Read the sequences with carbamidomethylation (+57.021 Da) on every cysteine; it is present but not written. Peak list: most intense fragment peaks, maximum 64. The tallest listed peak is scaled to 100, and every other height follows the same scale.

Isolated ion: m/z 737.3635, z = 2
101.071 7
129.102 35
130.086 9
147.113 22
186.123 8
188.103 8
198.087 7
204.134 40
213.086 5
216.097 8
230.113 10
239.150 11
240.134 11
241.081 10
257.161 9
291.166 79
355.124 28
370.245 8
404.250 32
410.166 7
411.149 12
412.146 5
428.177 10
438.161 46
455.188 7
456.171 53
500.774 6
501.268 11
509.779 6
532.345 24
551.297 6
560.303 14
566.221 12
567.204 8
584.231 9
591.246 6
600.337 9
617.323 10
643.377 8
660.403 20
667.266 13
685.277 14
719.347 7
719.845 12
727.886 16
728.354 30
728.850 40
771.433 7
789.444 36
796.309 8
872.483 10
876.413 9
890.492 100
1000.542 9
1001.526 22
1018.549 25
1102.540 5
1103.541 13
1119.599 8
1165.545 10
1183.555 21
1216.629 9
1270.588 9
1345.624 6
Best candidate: [Gln->pyro-Glu]-QENTQTEQKLSGK (confidence 99%)
Modifications: cyclisation to pyroglutamate on the N-terminus | Formula: C60H100N18O25 | Calculated mass: 1472.7107 Da | Error: +1.2 ppm | Taxon: Homo sapiens | Measured neutral mass: 1472.712 Da | Order taken from the database: Q1-E2
Annotated peaks: y8 at 890.492 | y3 at 291.166 | b4 at 456.171 | b4-H2O at 438.161 | precursor-NH3^2 at 728.850 | y2 at 204.134 | y7 at 789.444 | y1-H2O at 129.102 | y4 at 404.250 | precursor-H2O^2 at 728.354 | b3 at 355.124 | y9 at 1018.549 | y5 at 532.345 | y9-NH3 at 1001.526 | y1 at 147.113 | b10 at 1183.555 | y6 at 660.403 | b6 at 685.277 | y10^2 at 560.303 | b6-H2O at 667.266 | b5-H2O at 566.221 | y9-NH3^2 at 501.268 | y8-H2O at 872.483 | y11^2 at 617.323 | b2 at 241.081 | internal TQ at 230.113 | a4 at 428.177 | b10-H2O at 1165.545 | b5 at 584.231 | y1-NH3 at 130.086 | y9-H2O at 1000.542 | b11 at 1270.588 | internal QK at 257.161 | y10 at 1119.599 | b5-NH3 at 567.204 | b7-H2O at 796.309 | internal NT-CO at 188.103 | y2-H2O at 186.123 | y6-NH3 at 643.377 | internal NT at 216.097 | internal QKL at 370.245 | y7-H2O at 771.433 | Imm-Q at 101.071 | internal NT-H2O at 198.087 | y9-H2O^2 at 500.774 | y10-H2O^2 at 551.297 | y9^2 at 509.779 | a2 at 213.086

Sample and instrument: The sample was prepared from Homo sapiens. Conditions of this sample: material: right atrium biopsy; clinical group: mitral valve regurgitation; fraction: 6. Proteins were cut into peptides with trypsin. The mass spectrometer used was Q Exactive, with HCD as the fragmentation method.